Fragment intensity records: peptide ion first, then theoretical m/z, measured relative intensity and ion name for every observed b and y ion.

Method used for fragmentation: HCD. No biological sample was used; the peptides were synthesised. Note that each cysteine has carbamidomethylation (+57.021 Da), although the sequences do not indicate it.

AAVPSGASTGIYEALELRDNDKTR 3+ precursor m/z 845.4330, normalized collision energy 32
143.081	24	b2+
175.119	15	y1+
242.150	13	b3+
276.167	2	y2+
339.203	3	b4+
404.262	31	y3+
426.235	1	b5+
452.733	1	y7++
483.256	1	b6+
509.275	3	y8++
519.289	1	y4+
554.293	2	b7+
573.797	2	y9++
630.339	3	y10++
633.331	13	y5+
641.325	2	b8+
665.857	1	y11++
730.379	10	y12++
742.373	2	b9+
748.358	6	y6+
811.910	18	y13++
868.452	9	y14++
893.970	1	b18++
896.963	17	y15++
947.487	22	y16++
991.003	40	y17++
1017.544	1	y8+
1026.521	11	y18++
1055.032	43	y19++
1098.548	55	y20++
1146.586	3	y9+
1147.075	100	y21++
1196.609	1	y22++
1232.127	1	y23++
1735.897	1	y14+

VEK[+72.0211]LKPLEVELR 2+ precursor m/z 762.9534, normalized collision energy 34
175.119	10	y1+
229.118	4	b2+
288.203	15	y2+
417.246	3	y3+
428.250	1	y7++
429.234	54	b3+
492.298	4	y8++
516.314	6	y4+
542.318	5	b4+
645.357	3	y5+
648.898	14	y10++
713.419	6	y11++
758.441	2	y6+
767.466	1	b6+
855.493	100	y7+
880.550	1	b7+
983.588	34	y8+
1009.593	2	b8+
1096.672	21	y9+
1108.661	1	b9+
1237.704	2	b10+
1296.789	6	y10+
1425.831	1	y11+

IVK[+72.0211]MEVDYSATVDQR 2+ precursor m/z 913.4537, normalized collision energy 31
175.119	45	y1+
213.160	23	b2+
303.178	100	y2+
413.276	97	b3+
418.204	13	y3+
470.230	17	y8++
517.273	14	y4+
544.316	8	b4+
577.278	2	y10++
618.321	33	y5+
641.799	2	y11++
673.359	17	b5+
689.358	21	y6+
707.319	2	y12++
772.427	1	b6+
776.390	33	y7+
807.377	2	y13++
826.398	2	b14++
856.912	3	y14++
939.453	40	y8+
1050.518	2	b8+
1054.480	37	y9+
1153.548	37	y10+
1282.591	32	y11+
1413.631	51	y12+
1613.748	4	y13+

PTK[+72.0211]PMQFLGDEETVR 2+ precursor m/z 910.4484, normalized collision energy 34
175.119	74	y1+
199.108	58	b2+
375.235	23	y3+
399.224	100	b3+
633.320	5	y5+
723.334	6	b12++
748.347	10	y6+
805.369	16	y7+
823.393	12	b14++
902.444	36	b7+
918.453	11	y8+
1316.619	7	b11+

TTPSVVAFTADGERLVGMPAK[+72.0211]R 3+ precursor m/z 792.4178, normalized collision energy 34
175.119	57	y1+
203.103	15	b2+
375.235	4	y2+
543.325	12	y4+
550.324	6	y9++
643.356	72	y11++
674.365	6	y5+
700.869	5	y12++
731.387	10	y6+
736.388	15	y13++
786.912	40	y14++
860.446	54	y15++
895.965	100	y16++
943.539	5	y8+
945.499	83	y17++
965.491	20	b19++
995.033	33	y18++
1038.549	40	y19++
1087.075	88	y20++

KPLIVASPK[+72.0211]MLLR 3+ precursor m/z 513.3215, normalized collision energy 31
175.119	38	y1+
226.155	5	b2+
266.667	3	y4++
276.199	1	b5++
288.203	18	y2+
339.239	7	b3+
355.234	3	b7++
401.287	27	y3+
403.760	1	b8++
415.252	100	y6++
452.323	18	b4+
458.768	10	y7++
503.818	10	b9++
532.328	73	y4+
551.392	24	b5+
622.429	28	b6+
709.461	33	b7+
732.444	26	y5+
829.496	58	y6+
916.528	11	y7+
987.566	3	y8+
1006.630	2	b9+